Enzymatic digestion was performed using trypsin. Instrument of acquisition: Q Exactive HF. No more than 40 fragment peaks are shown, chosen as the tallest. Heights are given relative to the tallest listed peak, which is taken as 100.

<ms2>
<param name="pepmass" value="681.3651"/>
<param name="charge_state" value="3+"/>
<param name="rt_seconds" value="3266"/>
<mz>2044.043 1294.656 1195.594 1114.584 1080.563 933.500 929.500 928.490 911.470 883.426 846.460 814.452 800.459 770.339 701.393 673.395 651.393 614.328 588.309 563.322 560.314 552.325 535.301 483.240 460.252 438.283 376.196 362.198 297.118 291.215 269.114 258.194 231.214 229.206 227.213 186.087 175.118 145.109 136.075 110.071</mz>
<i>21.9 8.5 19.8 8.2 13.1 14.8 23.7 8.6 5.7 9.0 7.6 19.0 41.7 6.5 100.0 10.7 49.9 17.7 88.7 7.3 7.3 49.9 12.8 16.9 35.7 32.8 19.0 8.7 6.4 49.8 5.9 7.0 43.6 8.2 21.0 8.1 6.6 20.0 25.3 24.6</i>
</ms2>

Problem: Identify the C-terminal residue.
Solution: K, lysine.

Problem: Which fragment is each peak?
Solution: {"b5": 701.39, "b4": 588.31, "y3": 552.33, "y4": 651.39, "y1": 291.22, "b6": 800.46, "b3": 460.25, "y2": 438.28, "imm(Y)": 136.08, "b7": 929.50, "tag ion": 145.11, "y5": 814.45, "y3-NH3": 535.30, "a5": 673.40, "y6": 928.49, "b9": 1114.58, "internal GQ": 186.09, "a4": 560.31, "b1": 258.19, "y6-NH3": 911.47}

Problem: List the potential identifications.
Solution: (itraq4)-LSN(deam)QLVEGQNYVNFK(itraq4) (confidence 98%)

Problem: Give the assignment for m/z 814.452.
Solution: m/z 814.452 is assigned as y5, that is, the last 5 residues (YVNFK), charge 1+.

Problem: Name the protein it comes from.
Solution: Beta-amylase (TRITD_4Bv1G206310, A0A9R0TID2, Triticum turgidum), residues 420 to 434; the same sequence is also encoded elsewhere (other genes: 5).

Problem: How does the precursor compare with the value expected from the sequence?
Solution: m/z (calc) = 681.3647; error = +0.5 ppm.